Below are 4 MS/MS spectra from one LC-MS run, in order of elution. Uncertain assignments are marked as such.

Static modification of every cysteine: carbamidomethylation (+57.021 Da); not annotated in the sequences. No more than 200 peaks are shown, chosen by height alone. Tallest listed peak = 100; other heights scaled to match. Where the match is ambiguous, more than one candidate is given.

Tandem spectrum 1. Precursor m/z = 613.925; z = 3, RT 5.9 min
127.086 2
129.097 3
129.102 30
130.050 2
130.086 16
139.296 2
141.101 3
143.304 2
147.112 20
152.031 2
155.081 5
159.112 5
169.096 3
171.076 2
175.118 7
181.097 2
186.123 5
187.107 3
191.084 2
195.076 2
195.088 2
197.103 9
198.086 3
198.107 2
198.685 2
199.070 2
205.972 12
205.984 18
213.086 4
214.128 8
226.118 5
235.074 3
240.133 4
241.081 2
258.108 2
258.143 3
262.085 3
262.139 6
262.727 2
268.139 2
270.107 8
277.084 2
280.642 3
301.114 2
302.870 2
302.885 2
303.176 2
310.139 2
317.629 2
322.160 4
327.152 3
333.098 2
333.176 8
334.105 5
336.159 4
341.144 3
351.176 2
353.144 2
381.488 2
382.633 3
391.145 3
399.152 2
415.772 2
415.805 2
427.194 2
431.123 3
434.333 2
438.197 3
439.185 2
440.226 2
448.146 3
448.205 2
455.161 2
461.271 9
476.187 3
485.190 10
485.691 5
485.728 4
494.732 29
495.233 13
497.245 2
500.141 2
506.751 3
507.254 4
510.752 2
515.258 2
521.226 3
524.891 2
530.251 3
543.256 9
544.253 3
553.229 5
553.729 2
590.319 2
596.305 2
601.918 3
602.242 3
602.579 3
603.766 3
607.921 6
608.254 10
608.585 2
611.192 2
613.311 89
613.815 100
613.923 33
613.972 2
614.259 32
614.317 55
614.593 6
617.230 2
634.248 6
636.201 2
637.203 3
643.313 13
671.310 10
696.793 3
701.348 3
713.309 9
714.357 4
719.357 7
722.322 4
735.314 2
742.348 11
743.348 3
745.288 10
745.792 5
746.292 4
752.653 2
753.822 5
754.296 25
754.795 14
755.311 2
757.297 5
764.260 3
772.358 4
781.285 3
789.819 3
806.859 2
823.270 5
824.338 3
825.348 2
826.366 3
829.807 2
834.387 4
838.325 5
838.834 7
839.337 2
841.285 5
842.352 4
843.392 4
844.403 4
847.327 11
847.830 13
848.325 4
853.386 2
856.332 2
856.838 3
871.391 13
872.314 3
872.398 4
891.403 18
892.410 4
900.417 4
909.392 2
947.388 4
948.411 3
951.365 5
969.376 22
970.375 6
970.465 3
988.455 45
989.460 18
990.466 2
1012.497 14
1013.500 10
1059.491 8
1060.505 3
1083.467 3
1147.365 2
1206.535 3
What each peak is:
147.112  y1 +K
461.271  y4 +GKE
590.319  y5 +E
719.357  y6 +E
834.387  y7 +D
891.403  y8 +G
988.455  y9 +P
494.732  y9^2
1059.491  y10 +A
530.251  y10^2
1206.535  y11 +M[Oxidation]
603.766  y11^2
696.793  y13^2 +GE
753.822  y14^2 +N
187.107  b2 +VS
634.248  b6
781.285  b7 +M[Oxidation]
847.327  b16^2
129.102  y1-H2O
130.086  y1-NH3
258.143  y2-H2O
701.348  y6-H2O
351.176  y6-H2O^2
485.728  y9-H2O^2
169.096  b2-H2O
617.230  b6-NH3
764.260  b7-NH3
838.325  b16-H2O^2
159.112  a2
607.921  p-H2O^3
608.254  p-NH3^3
613.923  p^3
226.118  APG internal
270.107  PGD internal
301.114  NGE internal
334.105  GEM[Oxidation] internal
341.144  APGD internal
399.152  PGDE internal
448.146  M[Oxidation]NGE internal
495.233  y9^2 M+1
608.585  p-NH3^3 M+1
614.259  p^3 M+1
614.593  p^3 M+2
838.834  b16-H2O^2 M+1
839.337  b16-H2O^2 M+2
847.830  b16^2 M+1
848.325  b16^2 M+2
892.410  y8 M+1
989.460  y9 M+1
990.466  y9 M+2
Likeliest peptide: VSM[Oxidation]NGEM[Oxidation]APGDEEGKEK
Posterior probability: 90%
Formula: C72H118N20O32S2
Order not fixed by the main ion series: V1-S2, G5-E6, G14-E16

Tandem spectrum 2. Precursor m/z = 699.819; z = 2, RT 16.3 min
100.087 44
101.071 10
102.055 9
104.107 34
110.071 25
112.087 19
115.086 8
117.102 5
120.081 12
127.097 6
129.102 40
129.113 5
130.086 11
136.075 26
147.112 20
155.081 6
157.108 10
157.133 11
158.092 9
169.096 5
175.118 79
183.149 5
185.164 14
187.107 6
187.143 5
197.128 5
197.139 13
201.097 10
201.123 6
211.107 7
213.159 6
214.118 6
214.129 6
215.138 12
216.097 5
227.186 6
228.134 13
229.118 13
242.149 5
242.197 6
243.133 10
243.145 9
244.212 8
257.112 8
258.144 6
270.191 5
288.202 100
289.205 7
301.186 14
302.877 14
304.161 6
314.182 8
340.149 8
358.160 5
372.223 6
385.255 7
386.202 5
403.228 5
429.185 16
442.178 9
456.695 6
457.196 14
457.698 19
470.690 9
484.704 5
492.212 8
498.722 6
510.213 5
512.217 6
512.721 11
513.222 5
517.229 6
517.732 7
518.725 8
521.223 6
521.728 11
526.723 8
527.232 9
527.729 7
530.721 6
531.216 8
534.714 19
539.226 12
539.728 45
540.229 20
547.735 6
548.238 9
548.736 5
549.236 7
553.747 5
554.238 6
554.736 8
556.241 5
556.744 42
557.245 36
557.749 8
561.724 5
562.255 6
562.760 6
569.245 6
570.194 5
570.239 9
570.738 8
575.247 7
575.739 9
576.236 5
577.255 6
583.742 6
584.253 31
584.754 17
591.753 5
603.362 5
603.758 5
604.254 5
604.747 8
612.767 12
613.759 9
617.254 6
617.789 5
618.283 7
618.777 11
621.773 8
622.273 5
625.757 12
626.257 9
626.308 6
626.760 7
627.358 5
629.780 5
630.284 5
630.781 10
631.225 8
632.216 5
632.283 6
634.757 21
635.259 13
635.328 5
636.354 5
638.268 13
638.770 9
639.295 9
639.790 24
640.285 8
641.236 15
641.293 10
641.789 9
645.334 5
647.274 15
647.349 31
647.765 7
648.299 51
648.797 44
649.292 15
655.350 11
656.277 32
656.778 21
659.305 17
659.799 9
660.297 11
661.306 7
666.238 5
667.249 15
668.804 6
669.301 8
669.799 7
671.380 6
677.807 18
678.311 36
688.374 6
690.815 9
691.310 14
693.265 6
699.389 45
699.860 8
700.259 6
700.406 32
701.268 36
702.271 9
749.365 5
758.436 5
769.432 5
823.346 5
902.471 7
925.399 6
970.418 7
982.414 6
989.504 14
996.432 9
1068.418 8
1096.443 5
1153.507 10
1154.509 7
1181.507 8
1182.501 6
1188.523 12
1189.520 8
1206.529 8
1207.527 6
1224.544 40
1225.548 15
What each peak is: no ion series assigned
Likeliest peptide: no reliable match

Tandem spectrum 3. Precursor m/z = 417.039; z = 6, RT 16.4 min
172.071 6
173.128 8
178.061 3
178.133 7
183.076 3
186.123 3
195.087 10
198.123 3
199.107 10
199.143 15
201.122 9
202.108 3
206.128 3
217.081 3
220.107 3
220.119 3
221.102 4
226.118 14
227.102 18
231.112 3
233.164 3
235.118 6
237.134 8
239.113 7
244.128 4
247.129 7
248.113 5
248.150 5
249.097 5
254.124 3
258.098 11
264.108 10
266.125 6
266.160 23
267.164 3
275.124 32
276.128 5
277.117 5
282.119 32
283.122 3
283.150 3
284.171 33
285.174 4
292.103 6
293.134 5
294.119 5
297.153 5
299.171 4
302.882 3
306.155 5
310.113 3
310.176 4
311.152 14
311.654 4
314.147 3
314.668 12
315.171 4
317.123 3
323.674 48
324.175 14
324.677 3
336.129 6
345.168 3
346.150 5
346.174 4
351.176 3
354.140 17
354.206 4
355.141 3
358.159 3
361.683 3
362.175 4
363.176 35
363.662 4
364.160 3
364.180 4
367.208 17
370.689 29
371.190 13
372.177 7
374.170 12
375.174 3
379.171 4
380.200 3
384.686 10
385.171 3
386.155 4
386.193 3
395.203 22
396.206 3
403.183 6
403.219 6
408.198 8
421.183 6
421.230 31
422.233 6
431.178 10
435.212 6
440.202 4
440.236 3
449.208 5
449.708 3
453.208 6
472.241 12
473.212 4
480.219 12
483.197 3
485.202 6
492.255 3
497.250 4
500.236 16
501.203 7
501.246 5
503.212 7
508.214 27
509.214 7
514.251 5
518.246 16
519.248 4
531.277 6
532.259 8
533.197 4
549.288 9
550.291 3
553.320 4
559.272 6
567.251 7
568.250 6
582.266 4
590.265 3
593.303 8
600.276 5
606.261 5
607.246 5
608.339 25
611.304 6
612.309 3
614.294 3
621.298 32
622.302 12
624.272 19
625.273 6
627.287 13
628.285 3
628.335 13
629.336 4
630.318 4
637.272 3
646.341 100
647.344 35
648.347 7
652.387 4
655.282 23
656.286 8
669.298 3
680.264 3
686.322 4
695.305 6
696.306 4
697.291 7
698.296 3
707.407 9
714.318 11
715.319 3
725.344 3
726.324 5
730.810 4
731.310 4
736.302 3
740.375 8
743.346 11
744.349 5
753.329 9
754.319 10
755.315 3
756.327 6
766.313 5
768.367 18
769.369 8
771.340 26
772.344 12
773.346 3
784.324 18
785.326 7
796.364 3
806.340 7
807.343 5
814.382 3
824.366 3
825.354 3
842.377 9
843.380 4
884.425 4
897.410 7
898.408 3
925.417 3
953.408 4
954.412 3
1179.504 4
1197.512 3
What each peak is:
284.171  y2 +HK
421.230  y3 +H
549.288  y4 +Q
646.341  y5 +P
323.674  y5^2
630.318  y10^2
201.122  b2 +LS
395.203  b4 +GH
492.255  b5 +P
621.298  b6 +E
311.152  b6^2
768.367  b7 +F
384.686  b7^2
897.410  b8 +E
449.208  b8^2
796.364  b15^2
266.160  y2-H2O
403.219  y3-H2O
531.277  y4-H2O
532.259  y4-NH3
440.202  b8-H2O^2
173.128  a2
367.208  a4
593.303  a6
740.375  a7
264.108  SGH-H2O internal
282.119  SGH internal
336.129  HTD-H2O internal
346.150  HPE-H2O internal
351.176  NVH internal
354.140  HTD internal
363.176  PQH internal
364.160  HPE internal
374.170  PEF internal
379.171  SGHP internal
403.183  QHH internal
408.198  GNVH internal
421.183  GHPE internal
453.208  VHTD internal
500.236  PQHH internal
503.212  PEFE internal
267.164  y2-H2O M+1
283.122  SGH internal M+1
285.174  y2 M+1
311.654  b6^2 M+1
324.175  y5^2 M+1
324.677  y5^2 M+2
355.141  HTD internal M+1
364.180  PQH internal M+1
375.174  PEF internal M+1
396.206  b4 M+1
422.233  y3 M+1
449.708  b8^2 M+1
550.291  y4 M+1
622.302  b6 M+1
647.344  y5 M+1
648.347  y5 M+2
769.369  b7 M+1
898.408  b8 M+1
Likeliest peptide: LSGHPEFEAGNVHTDFIPQHHK
Posterior probability: 90%
Formula: C112H161N33O33
Order not fixed by the main ion series: L1-S2, G3-H4, A9-V12, H13-D15, F16-I17, H21-K22

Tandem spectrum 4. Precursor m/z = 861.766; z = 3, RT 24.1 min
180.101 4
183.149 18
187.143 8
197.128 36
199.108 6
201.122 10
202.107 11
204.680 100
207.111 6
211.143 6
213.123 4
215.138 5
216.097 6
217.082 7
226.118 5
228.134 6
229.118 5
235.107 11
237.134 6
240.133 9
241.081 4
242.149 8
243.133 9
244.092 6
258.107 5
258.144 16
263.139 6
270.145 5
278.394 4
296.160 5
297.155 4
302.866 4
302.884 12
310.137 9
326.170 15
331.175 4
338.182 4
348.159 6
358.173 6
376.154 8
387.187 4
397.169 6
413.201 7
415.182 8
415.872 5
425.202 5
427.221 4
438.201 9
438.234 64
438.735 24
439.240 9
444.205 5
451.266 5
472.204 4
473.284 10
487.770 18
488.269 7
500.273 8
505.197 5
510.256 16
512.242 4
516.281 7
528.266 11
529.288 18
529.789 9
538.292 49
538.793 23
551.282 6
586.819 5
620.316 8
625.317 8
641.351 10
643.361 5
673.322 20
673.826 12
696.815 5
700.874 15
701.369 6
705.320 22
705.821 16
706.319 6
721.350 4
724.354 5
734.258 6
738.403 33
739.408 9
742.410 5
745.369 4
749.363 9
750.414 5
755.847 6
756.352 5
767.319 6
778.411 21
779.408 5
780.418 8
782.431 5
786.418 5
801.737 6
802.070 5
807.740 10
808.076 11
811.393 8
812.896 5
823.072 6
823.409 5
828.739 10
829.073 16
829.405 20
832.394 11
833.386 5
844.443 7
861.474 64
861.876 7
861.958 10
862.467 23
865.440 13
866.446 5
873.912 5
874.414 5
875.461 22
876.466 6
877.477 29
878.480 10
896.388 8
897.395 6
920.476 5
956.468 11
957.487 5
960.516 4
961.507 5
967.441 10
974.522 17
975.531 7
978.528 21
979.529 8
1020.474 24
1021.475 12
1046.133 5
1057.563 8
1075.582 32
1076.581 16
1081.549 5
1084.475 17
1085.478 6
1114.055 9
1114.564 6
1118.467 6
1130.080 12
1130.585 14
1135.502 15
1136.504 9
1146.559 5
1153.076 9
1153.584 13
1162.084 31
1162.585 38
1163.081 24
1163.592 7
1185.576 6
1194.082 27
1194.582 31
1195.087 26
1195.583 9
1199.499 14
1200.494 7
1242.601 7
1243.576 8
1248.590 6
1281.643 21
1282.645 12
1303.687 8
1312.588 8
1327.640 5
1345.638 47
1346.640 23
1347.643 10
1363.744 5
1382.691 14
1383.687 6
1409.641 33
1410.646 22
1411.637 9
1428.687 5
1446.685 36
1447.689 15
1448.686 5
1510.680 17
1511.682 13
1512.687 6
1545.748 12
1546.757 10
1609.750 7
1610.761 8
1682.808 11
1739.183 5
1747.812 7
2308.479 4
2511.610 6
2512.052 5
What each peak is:
473.284  y4
620.316  y5 +M[Oxidation]
749.363  y6 +E
896.388  y7 +M[Oxidation]
1084.475  y9 +ST
1199.499  y10 +D
1312.588  y11 +L
1409.641  y12 +P
705.320  y12^2
1510.680  y13 +T
755.847  y13^2
1609.750  y14 +V
873.912  y15^2 +H
1194.082  y21^2
1242.601  y22^2 +P
828.739  y22^3
197.128  b2 +VP
974.522  b9
487.770  b9^2
750.414  b14^2
844.443  b16^2 +ST
832.394  y7-CH4SO
1020.474  y9-CH4SO
1135.502  y10-CH4SO
1248.590  y11-CH4SO
1345.638  y12-CH4SO
673.322  y12-CH4SO^2
696.815  y12-NH3^2
1446.685  y13-CH4SO
1545.748  y14-CH4SO
1682.808  y15-CH4SO
1162.084  y21-CH4SO^2
1185.576  y21-NH3^2
488.269  b9^2 M+1
673.826  y12-CH4SO^2 M+1
705.821  y12^2 M+1
706.319  y12^2 M+2
756.352  y13^2 M+1
829.073  y22^3 M+1
829.405  y22^3 M+2
874.414  y15^2 M+1
897.395  y7 M+1
975.531  b9 M+1
1021.475  y9-CH4SO M+1
1085.478  y9 M+1
1136.504  y10-CH4SO M+1
1162.585  y21-CH4SO^2 M+1
1163.081  y21-CH4SO^2 M+2
1163.592  y21-CH4SO^2 M+3
1194.582  y21^2 M+1
1195.087  y21^2 M+2
1195.583  y21^2 M+3
1200.494  y10 M+1
1346.640  y12-CH4SO M+1
1347.643  y12-CH4SO M+2
1410.646  y12 M+1
1447.689  y13-CH4SO M+1
1448.686  y13-CH4SO M+2
1511.682  y13 M+1
1512.687  y13 M+2
1546.757  y14-CH4SO M+1
1610.761  y14 M+1
Likeliest peptide: VPPTESIIHVTPLDSTM[Oxidation]EM[Oxidation]GQLR
Posterior probability: 99%
Formula: C110H183N29O38S2
Order not fixed by the main ion series: P3-I8, S15-T16, G20-R23

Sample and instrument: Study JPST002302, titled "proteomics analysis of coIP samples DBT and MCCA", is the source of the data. Biological source: Mus musculus. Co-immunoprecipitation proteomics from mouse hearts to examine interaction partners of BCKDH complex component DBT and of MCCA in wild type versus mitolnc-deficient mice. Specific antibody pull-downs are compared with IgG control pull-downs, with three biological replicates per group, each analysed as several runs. Experimental condition: genotype: wild type; treatment: anti-MCCA antibody pull-down. The digesting enzyme was trypsin. The fragmentation method was HCD, and the measurements were made on Q Exactive.